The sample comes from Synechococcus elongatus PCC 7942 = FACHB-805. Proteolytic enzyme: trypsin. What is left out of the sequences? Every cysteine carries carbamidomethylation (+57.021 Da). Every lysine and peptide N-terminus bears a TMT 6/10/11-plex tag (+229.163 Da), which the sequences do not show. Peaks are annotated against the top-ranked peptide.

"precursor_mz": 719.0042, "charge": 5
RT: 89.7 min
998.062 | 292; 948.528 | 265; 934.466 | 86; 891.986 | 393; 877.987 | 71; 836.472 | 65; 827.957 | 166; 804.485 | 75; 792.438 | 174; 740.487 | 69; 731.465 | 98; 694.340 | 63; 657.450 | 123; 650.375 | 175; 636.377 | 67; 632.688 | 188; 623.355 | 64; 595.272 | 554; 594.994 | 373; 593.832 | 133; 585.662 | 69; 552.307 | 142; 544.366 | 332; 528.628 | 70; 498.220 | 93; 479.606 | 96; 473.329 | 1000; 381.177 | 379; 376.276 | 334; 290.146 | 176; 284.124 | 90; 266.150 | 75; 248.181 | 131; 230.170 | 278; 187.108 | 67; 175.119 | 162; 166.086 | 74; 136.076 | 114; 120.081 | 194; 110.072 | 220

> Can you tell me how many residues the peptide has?
It has 29 residues.

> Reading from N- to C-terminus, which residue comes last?
Lysine (K).

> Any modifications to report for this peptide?
Yes, namely oxidation on M25.

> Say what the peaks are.
376.276 -> y1 +K, 473.329 -> y2 +P, 544.366 -> y3 +A, 657.450 -> y4 +I, 804.485 -> y5 +M(ox), 731.465 -> b5, 593.832 -> b9++, 650.375 -> b10++ +I, 479.606 -> b11+++ +H, 792.438 -> b12++ +F, 528.628 -> b12+++, 827.957 -> b13++ +A, 552.307 -> b13+++, 891.986 -> b14++ +Q, 594.994 -> b14+++, 948.528 -> b15++ +I, 632.688 -> b15+++, 998.062 -> b16++ +V, 740.487 -> y5-CH4SO, 266.150 -> internal PPA, 284.124 -> internal PAD, 381.177 -> internal PPAD, 498.220 -> internal PADVD, 595.272 -> internal PPADVD, 110.072 -> imm H, 120.081 -> imm F, 230.170 -> cleaved tag

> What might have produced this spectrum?
VLAFAHGFNIHFAQIVPPADVDVVM(ox)IAPK, almost certain